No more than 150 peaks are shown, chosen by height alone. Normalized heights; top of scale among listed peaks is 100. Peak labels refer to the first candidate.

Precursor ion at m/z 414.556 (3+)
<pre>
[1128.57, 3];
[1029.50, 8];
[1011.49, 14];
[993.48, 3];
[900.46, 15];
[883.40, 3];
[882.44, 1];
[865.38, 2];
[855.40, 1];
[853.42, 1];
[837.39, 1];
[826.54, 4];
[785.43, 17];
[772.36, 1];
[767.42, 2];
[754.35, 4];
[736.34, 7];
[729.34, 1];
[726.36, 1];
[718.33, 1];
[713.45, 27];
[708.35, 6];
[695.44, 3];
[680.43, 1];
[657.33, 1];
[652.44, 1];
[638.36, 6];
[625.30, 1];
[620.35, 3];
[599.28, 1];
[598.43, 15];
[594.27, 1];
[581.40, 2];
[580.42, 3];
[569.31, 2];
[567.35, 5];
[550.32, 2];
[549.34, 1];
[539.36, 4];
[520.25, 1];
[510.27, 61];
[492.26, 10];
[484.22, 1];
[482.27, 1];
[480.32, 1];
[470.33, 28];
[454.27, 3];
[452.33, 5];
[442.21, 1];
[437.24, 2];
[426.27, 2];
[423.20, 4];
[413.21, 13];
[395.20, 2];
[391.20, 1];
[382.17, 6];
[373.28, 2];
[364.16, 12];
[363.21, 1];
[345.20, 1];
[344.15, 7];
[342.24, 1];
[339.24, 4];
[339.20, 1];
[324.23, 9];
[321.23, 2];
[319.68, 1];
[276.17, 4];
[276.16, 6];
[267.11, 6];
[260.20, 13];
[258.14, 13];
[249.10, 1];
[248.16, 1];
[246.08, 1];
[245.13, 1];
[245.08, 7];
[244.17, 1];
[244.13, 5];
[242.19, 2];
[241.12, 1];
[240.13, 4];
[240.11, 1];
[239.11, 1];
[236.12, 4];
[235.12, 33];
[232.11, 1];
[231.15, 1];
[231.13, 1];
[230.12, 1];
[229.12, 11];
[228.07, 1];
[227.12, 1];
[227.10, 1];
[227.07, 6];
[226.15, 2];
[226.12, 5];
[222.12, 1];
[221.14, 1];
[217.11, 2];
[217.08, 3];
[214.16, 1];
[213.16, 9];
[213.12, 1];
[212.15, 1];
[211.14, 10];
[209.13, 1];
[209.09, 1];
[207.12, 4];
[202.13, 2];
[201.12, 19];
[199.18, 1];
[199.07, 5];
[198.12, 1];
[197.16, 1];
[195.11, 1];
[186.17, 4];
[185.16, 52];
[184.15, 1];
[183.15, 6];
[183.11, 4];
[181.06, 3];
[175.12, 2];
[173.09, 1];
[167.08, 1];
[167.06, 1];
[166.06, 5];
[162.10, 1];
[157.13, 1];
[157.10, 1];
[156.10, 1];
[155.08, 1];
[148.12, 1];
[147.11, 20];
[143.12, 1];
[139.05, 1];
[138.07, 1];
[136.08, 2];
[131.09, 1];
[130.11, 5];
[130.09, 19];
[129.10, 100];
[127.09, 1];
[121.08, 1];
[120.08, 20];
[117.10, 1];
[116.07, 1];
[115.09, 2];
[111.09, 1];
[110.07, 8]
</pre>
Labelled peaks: y(1)-H2O+ = 129.10, y(4)+ = 510.27, a(2)+ = 185.16, y(1)+ = 147.11, Imm-F = 120.08, y(1)-NH3+ = 130.09, y(6)+ = 785.43, y(7)+ = 900.46, y(8)-H2O+ = 1011.49, y(2)-H2O+ = 258.14, internal PHE = 364.16, y(4)-H2O+ = 492.26, b(2)+ = 213.16, Imm-H = 110.07, y(8)+ = 1029.50, internal VED = 344.15, y(2)+ = 276.16, y(5)+ = 638.36, y(1)-H2O+ isotope = 130.11, a(2)+ isotope = 186.17, y(9)+ = 1128.57, y(5)-H2O+ = 620.35, y(3)-H2O+ = 395.20, y(6)-H2O+ = 767.42, y(5)++ = 319.68, internal KPH = 363.21, Imm-F isotope = 121.08, y(1)-NH3+ isotope = 131.09, y(1)+ isotope = 148.12, b(2)+ isotope = 214.16, y(7)-H2O+ = 882.44
Peptide candidates:
1. LVEDFKPHEK, probability 99%
Mods: none | Chemical formula: C57H88N14O17 | Monoisotopic mass: 1240.6452 Da | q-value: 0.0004 | Precursor neutral mass: 1240.646 Da

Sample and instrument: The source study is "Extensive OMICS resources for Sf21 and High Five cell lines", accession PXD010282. The study's record names Spodoptera frugiperda and Trichoplusia ni. Proteins were cut into peptides with trypsin. Fragments with a clear isotope pattern were recalculated as singly charged ions.